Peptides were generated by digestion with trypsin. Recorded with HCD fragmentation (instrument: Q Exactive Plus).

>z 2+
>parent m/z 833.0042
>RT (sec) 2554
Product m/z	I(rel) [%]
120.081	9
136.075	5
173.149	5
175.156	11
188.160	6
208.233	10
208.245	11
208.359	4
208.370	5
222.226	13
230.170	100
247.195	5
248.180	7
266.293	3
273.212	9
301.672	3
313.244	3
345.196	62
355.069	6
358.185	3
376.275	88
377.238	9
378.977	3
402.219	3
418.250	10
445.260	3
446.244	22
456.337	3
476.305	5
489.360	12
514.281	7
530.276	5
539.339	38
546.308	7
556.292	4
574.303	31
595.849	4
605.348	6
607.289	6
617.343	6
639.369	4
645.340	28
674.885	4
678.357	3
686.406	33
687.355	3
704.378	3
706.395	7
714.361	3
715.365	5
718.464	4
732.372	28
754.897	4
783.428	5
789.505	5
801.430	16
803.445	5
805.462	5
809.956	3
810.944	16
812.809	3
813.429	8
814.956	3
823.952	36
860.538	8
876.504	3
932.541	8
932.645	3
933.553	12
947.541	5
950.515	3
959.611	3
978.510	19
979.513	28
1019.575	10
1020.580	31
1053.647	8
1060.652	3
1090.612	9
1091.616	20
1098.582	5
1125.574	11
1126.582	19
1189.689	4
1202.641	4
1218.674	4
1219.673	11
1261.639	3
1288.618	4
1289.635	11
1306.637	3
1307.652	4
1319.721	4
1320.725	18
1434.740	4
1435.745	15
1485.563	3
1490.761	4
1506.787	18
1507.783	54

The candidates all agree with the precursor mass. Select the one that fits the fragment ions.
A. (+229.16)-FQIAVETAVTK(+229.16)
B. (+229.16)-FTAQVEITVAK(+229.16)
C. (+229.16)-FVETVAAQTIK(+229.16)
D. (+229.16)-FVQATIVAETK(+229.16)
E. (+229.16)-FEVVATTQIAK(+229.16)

Candidate C.

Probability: 99%
Matched peaks: 230.170 = tag ion, 376.275 = y1, 489.360 = y2, 377.238 = b1, 120.081 = immonium F, 860.538 = y6, 706.395 = b4, 605.348 = b3, 805.462 = b5, 476.305 = b2, 789.505 = y5, 947.541 = b7, 718.464 = y4, 1189.689 = y9, 959.611 = y7, 876.504 = b6, 1060.652 = y8